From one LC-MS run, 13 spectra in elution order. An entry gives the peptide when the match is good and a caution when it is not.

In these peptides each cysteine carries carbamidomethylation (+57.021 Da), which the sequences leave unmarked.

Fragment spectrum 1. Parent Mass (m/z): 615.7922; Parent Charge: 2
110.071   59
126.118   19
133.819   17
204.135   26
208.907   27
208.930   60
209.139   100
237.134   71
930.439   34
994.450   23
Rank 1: HVVQM(+15.99)ETGEGK 60%
Neutral mass: 1229.570 Da
Interpreted peaks:
- y2 +GK, 204.135
- y9, 994.450
- b2 +HV, 237.134
- a2, 209.139
- Imm-H, 110.071

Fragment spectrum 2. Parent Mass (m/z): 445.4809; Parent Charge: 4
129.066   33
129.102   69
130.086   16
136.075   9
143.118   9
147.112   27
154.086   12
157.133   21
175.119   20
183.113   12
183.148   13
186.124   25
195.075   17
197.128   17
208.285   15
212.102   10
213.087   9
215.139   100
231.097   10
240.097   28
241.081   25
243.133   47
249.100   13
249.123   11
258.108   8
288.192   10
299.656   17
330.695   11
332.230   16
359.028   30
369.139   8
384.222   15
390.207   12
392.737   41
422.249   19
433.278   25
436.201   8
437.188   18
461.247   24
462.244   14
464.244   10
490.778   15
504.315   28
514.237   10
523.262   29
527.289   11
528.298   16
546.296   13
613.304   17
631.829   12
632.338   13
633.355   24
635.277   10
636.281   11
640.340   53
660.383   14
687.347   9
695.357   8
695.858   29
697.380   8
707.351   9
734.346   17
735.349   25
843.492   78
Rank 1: LEEQGNQHPIEATGKK 99%
Share of listed intensity explained: 45%
Backbone bonds with an ion: 9 of 15
From protein: Ketol-acid reductoisomerase (NADP(+)) (ilvC, A0A9R0NT84)
Neutral mass: 1777.894 Da
Residues whose order the peaks leave open: L1-E2, E3-Q4, G5-Q7, P9-I10, G14-K15
Interpreted peaks:
- y1 +K, 147.112
- y3 +GK, 332.230
- y4 +T, 433.278
- y5 +A, 504.315
- y6 +E, 633.355
- y8 +PI, 843.492
- y8²⁺, 422.249
- y9²⁺ +H, 490.778
- y12²⁺ +GNQ, 640.340
- b2 +LE, 243.133
- y1-H2O, 129.102
- y1-NH3, 130.086
- y10-NH3²⁺, 546.296
- y12-NH3²⁺, 631.829
- y13-H2O²⁺, 695.357
- y13-NH3²⁺, 695.858
- a2, 215.139
- GNQH internal, 437.188
Probable second peptide in the scan: RYDEAVHAGSAR, 3+, precursor 444.55. Ions: y1 175.119, y4 390.207, y5 461.247, b5 635.277, b6 734.346

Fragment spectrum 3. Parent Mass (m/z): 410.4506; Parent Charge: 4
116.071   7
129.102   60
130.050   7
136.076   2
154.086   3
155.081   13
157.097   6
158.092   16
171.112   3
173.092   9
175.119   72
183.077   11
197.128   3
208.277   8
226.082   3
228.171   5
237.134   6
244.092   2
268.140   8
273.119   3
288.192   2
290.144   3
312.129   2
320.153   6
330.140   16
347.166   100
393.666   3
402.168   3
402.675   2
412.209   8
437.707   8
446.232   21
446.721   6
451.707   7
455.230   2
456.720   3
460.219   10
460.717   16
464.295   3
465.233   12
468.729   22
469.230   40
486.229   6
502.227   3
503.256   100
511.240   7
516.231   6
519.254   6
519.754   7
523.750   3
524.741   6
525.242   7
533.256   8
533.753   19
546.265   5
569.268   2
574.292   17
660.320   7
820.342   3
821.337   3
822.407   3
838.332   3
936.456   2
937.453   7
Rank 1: VKVHDENNEAGVGDR 98%
Share of listed intensity explained: 64%
Backbone bonds with an ion: 10 of 14
From protein: Small ribosomal subunit protein uS17 (rpsQ, A0A9R0U646)
Neutral mass: 1637.773 Da
Residues whose order the peaks leave open: V1-K2, V3-H4, D5-N7
Interpreted peaks:
- y1 +R, 175.119
- y2 +D, 290.144
- y3 +G, 347.166
- y4 +V, 446.232
- y5 +G, 503.256
- y6 +A, 574.292
- b2 +VK, 228.171
- b4 +VH, 464.295
- b7 +DEN, 822.407
- b8 +N, 936.456
- b8²⁺, 468.729
- b9²⁺ +E, 533.256
- y1-NH3, 158.092
- y2-NH3, 273.119
- y3-NH3, 330.140
- y5-NH3, 486.229
- b8-NH3²⁺, 460.219
- b9-NH3²⁺, 524.741
- GV-CO internal, 129.102
- GV internal, 157.097
- EN-H2O internal, 226.082
- VH internal, 237.134
- EN internal, 244.092
- b9-NH3²⁺ iso1, 525.242

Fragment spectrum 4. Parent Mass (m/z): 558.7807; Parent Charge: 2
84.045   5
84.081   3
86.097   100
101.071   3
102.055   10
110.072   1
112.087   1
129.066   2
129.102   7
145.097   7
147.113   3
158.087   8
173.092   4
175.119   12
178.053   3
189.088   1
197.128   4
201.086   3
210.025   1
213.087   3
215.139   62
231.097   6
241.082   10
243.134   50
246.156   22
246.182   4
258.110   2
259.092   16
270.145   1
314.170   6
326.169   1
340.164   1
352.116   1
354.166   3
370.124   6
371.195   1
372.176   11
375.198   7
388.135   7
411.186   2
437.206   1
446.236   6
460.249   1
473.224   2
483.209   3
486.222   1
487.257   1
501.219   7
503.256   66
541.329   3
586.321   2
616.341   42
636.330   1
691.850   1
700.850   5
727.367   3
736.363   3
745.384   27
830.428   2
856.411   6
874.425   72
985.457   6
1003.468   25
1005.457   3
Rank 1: IEEELGAEAR 99%
Share of listed intensity explained: 88%
Backbone bonds with an ion: 9 of 9
From protein: Enolase (eno, A0A9R0P5Q3)
Neutral mass: 1115.547 Da
Residues whose order the peaks leave open: none
Interpreted peaks:
- y1 +R, 175.119
- y2 +A, 246.156
- y3 +E, 375.198
- y4 +A, 446.236
- y5 +G, 503.256
- y6 +L, 616.341
- y7 +E, 745.384
- y8 +E, 874.425
- y9 +E, 1003.468
- b2 +IE, 243.134
- b3 +E, 372.176
- b4 +E, 501.219
- y7-H2O, 727.367
- y8-H2O, 856.411
- y9-H2O, 985.457
- b3-H2O, 354.166
- b4-H2O, 483.209
- a2, 215.139
- a4, 473.224
- GA-CO internal, 101.071
- GA internal, 129.066
- AE-CO internal, 173.092
- AE internal, 201.086
- EE-CO internal, 231.097
- EE-H2O internal, 241.082
- GAE internal, 258.110
- EE internal, 259.092
- EEE-H2O internal, 370.124
- ELGA internal, 371.195
- EEE internal, 388.135
- Imm-E-H2O, 84.045
- Imm-L/I, 86.097
- Imm-E, 102.055
- Imm-R-NH3, 112.087

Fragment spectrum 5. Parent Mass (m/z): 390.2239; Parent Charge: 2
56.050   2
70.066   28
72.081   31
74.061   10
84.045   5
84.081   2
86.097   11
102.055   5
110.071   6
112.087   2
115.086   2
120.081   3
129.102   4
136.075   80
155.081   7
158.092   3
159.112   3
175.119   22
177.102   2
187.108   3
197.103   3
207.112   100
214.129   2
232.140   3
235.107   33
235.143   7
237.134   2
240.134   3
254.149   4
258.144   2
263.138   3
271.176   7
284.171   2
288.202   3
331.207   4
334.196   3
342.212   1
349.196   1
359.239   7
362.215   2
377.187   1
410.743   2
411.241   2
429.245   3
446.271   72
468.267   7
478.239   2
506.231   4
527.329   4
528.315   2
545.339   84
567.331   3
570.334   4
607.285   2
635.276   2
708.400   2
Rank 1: AYVSALR 99%
Share of listed intensity explained: 79%
Backbone bonds with an ion: 6 of 6
From protein: Aspartyl/glutamyl-tRNA(Asn/Gln) amidotransferase subunit B (gatB, A0A9R0NT65)
Neutral mass: 778.433 Da
Residues whose order the peaks leave open: none
Interpreted peaks:
- y1 +R, 175.119
- y2 +L, 288.202
- y3 +A, 359.239
- y4 +S, 446.271
- y5 +V, 545.339
- y6 +Y, 708.400
- b2 +AY, 235.107
- y1-NH3, 158.092
- y2-NH3, 271.176
- y3-NH3, 342.212
- y4-NH3, 429.245
- y5-H2O, 527.329
- y5-NH3, 528.315
- a2, 207.112
- VS-CO internal, 159.112
- VS internal, 187.108
- YV-CO internal, 235.143
- VSA-H2O internal, 240.134
- VSA internal, 258.144
- YV internal, 263.138
- Imm-V, 72.081
- Imm-L/I, 86.097
- Imm-R-NH3, 112.087
- Imm-Y, 136.075

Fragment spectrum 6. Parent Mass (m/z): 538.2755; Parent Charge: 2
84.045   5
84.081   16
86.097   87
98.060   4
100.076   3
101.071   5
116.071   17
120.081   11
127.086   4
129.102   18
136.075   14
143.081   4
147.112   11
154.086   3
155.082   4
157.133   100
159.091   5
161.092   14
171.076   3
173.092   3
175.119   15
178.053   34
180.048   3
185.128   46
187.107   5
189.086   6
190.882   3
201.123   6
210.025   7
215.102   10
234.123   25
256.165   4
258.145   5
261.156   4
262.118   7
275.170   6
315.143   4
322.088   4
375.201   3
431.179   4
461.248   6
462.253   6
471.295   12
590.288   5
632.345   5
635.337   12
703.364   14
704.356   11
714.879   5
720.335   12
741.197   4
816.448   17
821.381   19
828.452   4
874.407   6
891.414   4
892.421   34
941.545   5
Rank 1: ALATEEWQK 99%
Share of listed intensity explained: 47%
Backbone bonds with an ion: 6 of 8
From protein: Vitamin B12-dependent ribonucleotide reductase (RAM_12180, A0A9R0NUM4)
Neutral mass: 1074.536 Da
Residues whose order the peaks leave open: A1-L2, T4-E5
Interpreted peaks:
- y1 +K, 147.112
- y2 +Q, 275.170
- y3 +W, 461.248
- y4 +E, 590.288
- y7 +ATE, 891.414
- b2 +AL, 185.128
- b3 +A, 256.165
- y1-H2O, 129.102
- y2-NH3, 258.145
- a2, 157.133
- AT-H2O internal, 155.082
- AT internal, 173.092
- WQ internal, 315.143
- ATEE internal, 431.179
- Imm-E-H2O, 84.045
- Imm-K-NH3, 84.081
- Imm-L/I, 86.097
- Imm-Q, 101.071
- Imm-W, 159.091

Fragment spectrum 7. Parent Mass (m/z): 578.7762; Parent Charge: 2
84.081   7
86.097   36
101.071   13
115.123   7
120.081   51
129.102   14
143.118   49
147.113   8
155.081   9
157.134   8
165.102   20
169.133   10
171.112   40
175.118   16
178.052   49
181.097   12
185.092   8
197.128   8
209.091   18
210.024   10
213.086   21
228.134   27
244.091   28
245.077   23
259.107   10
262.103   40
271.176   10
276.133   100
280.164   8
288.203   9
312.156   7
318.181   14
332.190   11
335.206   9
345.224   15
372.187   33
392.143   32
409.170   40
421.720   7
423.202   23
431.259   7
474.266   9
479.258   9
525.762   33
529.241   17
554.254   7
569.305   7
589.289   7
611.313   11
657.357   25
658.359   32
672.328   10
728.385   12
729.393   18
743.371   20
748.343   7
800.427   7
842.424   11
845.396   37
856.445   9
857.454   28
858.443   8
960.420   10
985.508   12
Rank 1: VPDPSDEEIR 99%
Share of listed intensity explained: 16%
Backbone bonds with an ion: 6 of 9
From protein: Carbon-monoxide dehydrogenase small subunit (RAM_09740, A0A9R0U7B1)
Neutral mass: 1155.538 Da
Residues whose order the peaks leave open: S5-E8
Interpreted peaks:
- y1 +R, 175.118
- y2 +I, 288.203
- y6, 748.343
- y7 +P, 845.396
- y7²⁺, 423.202
- y8 +D, 960.420
- y9²⁺ +P, 529.241
- b2 +VP, 197.128
- b3 +D, 312.156
- y2-NH3, 271.176
- a2, 169.133
- Imm-L/I, 86.097
Probable second peptide in the scan: GLGAGAAPEVGQK, 2+, precursor 577.81. Ions: y1 147.113, b2 171.112, b3 228.134, y3 332.190, y4 431.259, y6 657.357, y7 728.385, y9 856.445

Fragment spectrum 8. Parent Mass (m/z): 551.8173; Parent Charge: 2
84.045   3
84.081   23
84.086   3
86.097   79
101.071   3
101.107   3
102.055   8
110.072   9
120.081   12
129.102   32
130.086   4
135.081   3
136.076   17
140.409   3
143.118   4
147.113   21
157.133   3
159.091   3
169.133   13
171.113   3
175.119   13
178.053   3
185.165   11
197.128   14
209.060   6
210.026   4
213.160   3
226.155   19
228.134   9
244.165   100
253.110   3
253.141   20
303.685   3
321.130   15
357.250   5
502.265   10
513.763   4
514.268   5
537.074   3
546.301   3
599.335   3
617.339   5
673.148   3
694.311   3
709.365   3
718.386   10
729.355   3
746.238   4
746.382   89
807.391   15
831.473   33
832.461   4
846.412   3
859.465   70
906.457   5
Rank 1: RLEFAELPK 99%
Share of listed intensity explained: 70%
Backbone bonds with an ion: 5 of 8
From protein: Acetyl-CoA synthetase (RAM_25435, A0A9R0NZN5)
Neutral mass: 1101.620 Da
Residues whose order the peaks leave open: R1-F4
Interpreted peaks:
- y1 +K, 147.113
- y2 +P, 244.165
- y3 +L, 357.250
- b4, 546.301
- b5 +A, 617.339
- b6 +E, 746.382
- b7 +L, 859.465
- y1-H2O, 129.102
- y1-NH3, 130.086
- y2-H2O, 226.155
- b5-H2O, 599.335
- b6-NH3, 729.355
- a6, 718.386
- a7, 831.473
- Imm-E-H2O, 84.045
- Imm-K-NH3, 84.081
- Imm-L/I, 86.097
- Imm-K, 101.107
- Imm-E, 102.055
- Imm-F, 120.081

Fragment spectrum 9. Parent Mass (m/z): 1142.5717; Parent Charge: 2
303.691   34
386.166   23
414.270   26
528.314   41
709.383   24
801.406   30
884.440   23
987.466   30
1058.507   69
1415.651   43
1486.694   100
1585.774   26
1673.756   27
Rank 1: LLDQAASVADELAADSADNPAVK 90%
Share of listed intensity explained: 78%
Backbone bonds with an ion: 8 of 22
From protein: Glucose-6-phosphate isomerase (RAM_14265, A0A9R0NVF2)
Neutral mass: 2283.129 Da
Residues whose order the peaks leave open: L1-S7, D10-L12, A14-D15, S16-D18, P20-K23
Interpreted peaks:
- y4, 414.270
- y5 +N, 528.314
- y8 +SAD, 801.406
- y10 +AD, 987.466
- y11 +A, 1058.507
- y14 +DEL, 1415.651
- y15 +A, 1486.694
- y16 +V, 1585.774
- DQAA internal, 386.166

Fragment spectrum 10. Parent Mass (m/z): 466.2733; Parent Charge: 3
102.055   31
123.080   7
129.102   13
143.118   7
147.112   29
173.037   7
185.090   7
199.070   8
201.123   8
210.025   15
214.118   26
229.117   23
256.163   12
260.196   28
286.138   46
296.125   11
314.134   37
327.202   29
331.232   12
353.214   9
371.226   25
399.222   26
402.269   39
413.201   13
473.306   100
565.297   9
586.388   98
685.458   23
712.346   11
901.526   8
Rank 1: LDGIPSEVLAAALK 99%
Share of listed intensity explained: 93%
Backbone bonds with an ion: 11 of 13
From protein: Polyribonucleotide nucleotidyltransferase (pnp, A0A9R0UBP2)
Neutral mass: 1395.798 Da
Residues whose order the peaks leave open: L1-D2, S6-E7
Interpreted peaks:
- y1 +K, 147.112
- y2 +L, 260.196
- y3 +A, 331.232
- y4 +A, 402.269
- y5 +A, 473.306
- y6 +L, 586.388
- y7 +V, 685.458
- y9 +SE, 901.526
- b2 +LD, 229.117
- b3 +G, 286.138
- b4 +I, 399.222
- b7 +PSE, 712.346
- y1-H2O, 129.102
- b6-H2O, 565.297
- a2, 201.123
- a4, 371.226
- PS internal, 185.090
- AAA internal, 214.118
- LAA internal, 256.163
- PSE-H2O internal, 296.125
- PSE internal, 314.134
- LAAA internal, 327.202
- PSEV internal, 413.201
- Imm-E, 102.055

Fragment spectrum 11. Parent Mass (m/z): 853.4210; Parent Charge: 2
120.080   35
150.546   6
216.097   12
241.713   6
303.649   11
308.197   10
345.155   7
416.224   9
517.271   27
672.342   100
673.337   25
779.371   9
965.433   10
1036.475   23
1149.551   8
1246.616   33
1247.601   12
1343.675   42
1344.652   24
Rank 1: GGTFPPLAWFDTPSGR 99%
Share of listed intensity explained: 79%
Backbone bonds with an ion: 9 of 15
From protein: ESX secretion-associated protein EspG (RAM_01185, A0A9R0NQF2)
Neutral mass: 1704.827 Da
Residues whose order the peaks leave open: G1-T3, F10-D11, P13-R16
Interpreted peaks:
- y4, 416.224
- y5 +T, 517.271
- y7 +FD, 779.371
- y8 +W, 965.433
- y9 +A, 1036.475
- y10 +L, 1149.551
- y11 +P, 1246.616
- y12 +P, 1343.675
- y12²⁺, 672.342
- b3 +GGT, 216.097
- b4-H2O, 345.155
- PPL internal, 308.197
- Imm-F, 120.080

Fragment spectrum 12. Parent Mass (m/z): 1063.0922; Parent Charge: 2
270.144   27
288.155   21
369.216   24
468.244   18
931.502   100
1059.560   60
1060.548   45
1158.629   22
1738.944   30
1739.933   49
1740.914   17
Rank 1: SVTVPLEQLVGAPGVDFLQR 90%
Share of listed intensity explained: 85%
Backbone bonds with an ion: 5 of 19
From protein: ESX secretion-associated protein EspG (RAM_44895, A0A9R0P6Y1)
Neutral mass: 2124.170 Da
Residues whose order the peaks leave open: S1-T3, P5-L9, G11-A12, P13-R20
Interpreted peaks:
- y8, 931.502
- y10 +GA, 1059.560
- y11 +V, 1158.629
- y16, 1738.944
- b3 +SVT, 288.155
- b3-H2O, 270.144
- b4-H2O, 369.216
- PLEQ internal, 468.244
- y16 iso1, 1739.933

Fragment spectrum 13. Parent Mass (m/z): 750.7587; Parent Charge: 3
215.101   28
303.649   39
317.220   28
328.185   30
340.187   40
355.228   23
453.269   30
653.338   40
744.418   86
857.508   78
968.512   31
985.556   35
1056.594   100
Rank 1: VDLTPELLAEIAQIDNVVAVK 90%
Share of listed intensity explained: 77%
Backbone bonds with an ion: 7 of 20
From protein: Dihydrodipicolinate synthetase (RAM_16450, A0A9R0NW70)
Neutral mass: 2249.254 Da
Residues whose order the peaks leave open: V1-D2, T4-I11, D15-V18, A19-K21
Interpreted peaks:
- y3 +AVK, 317.220
- y7, 744.418
- y8 +I, 857.508
- y9 +Q, 985.556
- y10 +A, 1056.594
- b2 +VD, 215.101
- b3 +L, 328.185
- PEL internal, 340.187
- PELL internal, 453.269

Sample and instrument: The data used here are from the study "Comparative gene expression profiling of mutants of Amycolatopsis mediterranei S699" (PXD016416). Sample source (organism): Amycolatopsis mediterranei S699. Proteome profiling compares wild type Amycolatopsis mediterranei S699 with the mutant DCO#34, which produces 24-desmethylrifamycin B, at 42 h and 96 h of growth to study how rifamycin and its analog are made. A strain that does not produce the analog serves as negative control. The sample: material: cells. Digested with trypsin. What were the spectra measured on? Q Exactive.